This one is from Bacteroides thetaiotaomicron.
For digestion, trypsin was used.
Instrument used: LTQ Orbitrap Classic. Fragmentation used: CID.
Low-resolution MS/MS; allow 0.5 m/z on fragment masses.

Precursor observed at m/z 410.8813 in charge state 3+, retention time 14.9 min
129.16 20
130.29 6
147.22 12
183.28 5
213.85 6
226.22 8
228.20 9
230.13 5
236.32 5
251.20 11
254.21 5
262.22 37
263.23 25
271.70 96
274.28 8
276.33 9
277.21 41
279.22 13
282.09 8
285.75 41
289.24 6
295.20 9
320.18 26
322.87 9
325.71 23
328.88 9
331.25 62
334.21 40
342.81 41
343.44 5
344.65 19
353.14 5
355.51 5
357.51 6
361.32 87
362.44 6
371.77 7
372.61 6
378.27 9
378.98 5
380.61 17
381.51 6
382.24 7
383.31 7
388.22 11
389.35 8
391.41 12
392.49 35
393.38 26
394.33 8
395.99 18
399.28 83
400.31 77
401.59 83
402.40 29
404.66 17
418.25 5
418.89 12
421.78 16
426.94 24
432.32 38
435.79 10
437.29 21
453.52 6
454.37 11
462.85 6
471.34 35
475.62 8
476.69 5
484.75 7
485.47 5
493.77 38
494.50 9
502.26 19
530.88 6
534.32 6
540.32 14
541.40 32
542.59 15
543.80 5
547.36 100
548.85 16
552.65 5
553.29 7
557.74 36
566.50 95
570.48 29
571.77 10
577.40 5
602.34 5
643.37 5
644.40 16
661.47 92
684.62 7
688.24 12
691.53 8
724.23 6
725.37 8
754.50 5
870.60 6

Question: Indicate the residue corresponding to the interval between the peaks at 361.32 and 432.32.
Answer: With a residue mass of 71.04, alanine (A) matches the gap of 71.00.

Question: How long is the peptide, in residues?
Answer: It has 11 residues.

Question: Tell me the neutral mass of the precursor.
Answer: Multiplying (m/z − 1.00728) by 3 gives a neutral mass of 1229.622 Da.

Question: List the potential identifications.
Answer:
1. VKENVNDAVDK, 99%

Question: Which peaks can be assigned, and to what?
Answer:
y5: 547.36
y10++: 566.50
y6: 661.47
y3: 361.32
y6++: 331.25
b6++: 342.81
b5++: 285.75
y4: 432.32
y2: 262.22
b4: 471.34
b5: 570.48
b8-H2O++: 426.94
y1-H2O: 129.16
y9++: 502.26
y6-NH3: 644.40
b7-H2O++: 391.41
y1: 147.22
b8++: 435.79
y10+++: 378.27
b2: 228.20
y5++: 274.28
y3 iso1: 362.44
b8: 870.60
y6-H2O: 643.37
b9++: 485.47

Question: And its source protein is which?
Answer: YtxH domain-containing protein (BatF92_02310, A0A0P0EWX8), residues 36 to 46; it is shared, with other genes numbering 1.

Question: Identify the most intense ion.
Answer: The ion y5 accounts for m/z 547.36: the last 5 residues (DAVDK), charge 1+.